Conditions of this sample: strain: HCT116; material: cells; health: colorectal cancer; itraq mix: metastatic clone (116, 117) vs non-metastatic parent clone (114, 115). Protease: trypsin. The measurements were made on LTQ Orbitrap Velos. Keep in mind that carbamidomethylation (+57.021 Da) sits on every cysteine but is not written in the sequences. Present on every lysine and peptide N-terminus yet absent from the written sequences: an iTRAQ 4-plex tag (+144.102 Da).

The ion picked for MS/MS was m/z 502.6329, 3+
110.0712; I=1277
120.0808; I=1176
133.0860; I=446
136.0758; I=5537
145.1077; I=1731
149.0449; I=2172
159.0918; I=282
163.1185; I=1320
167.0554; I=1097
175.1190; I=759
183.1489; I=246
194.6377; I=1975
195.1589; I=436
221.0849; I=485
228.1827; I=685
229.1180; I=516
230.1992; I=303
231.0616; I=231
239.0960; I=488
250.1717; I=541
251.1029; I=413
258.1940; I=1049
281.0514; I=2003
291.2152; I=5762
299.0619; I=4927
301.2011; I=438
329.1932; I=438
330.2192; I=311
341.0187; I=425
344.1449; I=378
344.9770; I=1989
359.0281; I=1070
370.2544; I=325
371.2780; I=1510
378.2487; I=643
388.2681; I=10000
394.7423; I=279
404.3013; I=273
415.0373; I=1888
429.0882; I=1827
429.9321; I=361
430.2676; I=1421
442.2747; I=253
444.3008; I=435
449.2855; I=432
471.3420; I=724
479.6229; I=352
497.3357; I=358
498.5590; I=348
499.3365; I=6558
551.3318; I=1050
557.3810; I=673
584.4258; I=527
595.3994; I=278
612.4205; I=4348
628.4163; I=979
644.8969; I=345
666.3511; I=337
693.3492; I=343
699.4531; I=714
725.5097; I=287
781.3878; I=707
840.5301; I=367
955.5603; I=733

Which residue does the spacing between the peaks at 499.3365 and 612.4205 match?
Between the peaks lies a gap of 113.0840, matching leucine or isoleucine (L/I), for which the residue mass is 113.0841.

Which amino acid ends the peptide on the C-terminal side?
Lysine, written K.

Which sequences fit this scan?
IIQLLDDYPK, probability 99%

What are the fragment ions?
388.2681 y2, 499.3365 b3, 291.2152 y1, 136.0758 immonium Y, 612.4205 b4, 194.6377 y2++, 145.1077 cleaved tag, 371.2780 b2, 551.3318 y3, 258.1940 b1, 955.5603 b7, 471.3420 a3, 781.3878 y5, 584.4258 a4, 229.1180 internal LD, 344.1449 internal LDD, 840.5301 b6, 370.2544 y2-H2O, 230.1992 a1, 725.5097 b5, 595.3994 b4-NH3, 231.0616 internal DD

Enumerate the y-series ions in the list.
y1, y2, y3 and y5.

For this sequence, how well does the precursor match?
Calculation gives m/z 502.6321, hence an error of +1.6 ppm.

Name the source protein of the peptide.
Putative ribosomal protein uL10-like (RPLP0P6, Q8NHW5), residues 17 to 26 (not unique: other genes encoding it, 1).